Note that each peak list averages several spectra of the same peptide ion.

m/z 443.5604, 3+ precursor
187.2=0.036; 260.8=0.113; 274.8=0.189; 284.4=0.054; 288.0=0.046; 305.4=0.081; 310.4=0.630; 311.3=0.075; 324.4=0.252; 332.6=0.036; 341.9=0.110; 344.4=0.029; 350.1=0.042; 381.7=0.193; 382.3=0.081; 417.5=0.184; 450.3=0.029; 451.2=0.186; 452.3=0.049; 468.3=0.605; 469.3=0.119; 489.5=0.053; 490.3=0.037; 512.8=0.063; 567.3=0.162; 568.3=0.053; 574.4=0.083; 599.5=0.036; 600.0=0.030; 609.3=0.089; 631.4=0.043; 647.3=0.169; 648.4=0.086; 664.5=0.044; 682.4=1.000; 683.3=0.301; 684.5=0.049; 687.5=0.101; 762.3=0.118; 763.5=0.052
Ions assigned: 274.8 (b4^2+) | 284.4 (y5^2+) | 324.4 (b5^2+) | 341.9 (y6^2+) | 381.7 (b6^2+) | 450.3 (y4-18) | 451.2 (b3) | 452.3 (b3 isotope) | 468.3 (y4) | 469.3 (y4 isotope) | 567.3 (y5) | 568.3 (y5 isotope) | 599.5 (y10^2+) | 647.3 (b5) | 648.4 (b5 isotope) | 682.4 (y6) | 683.3 (y6 isotope) | 762.3 (b6)
What it could be:
* MRYPVDVYTGK	near certain
PTMs: none
Formula: C60H93N15O17S
Protein's organism: Escherichia coli
Order not fixed by the main ion series: R2-Y3, Y8-K11

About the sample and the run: The material is from Escherichia coli. Method used for fragmentation: CID. Fragment tolerance: 0.5 m/z.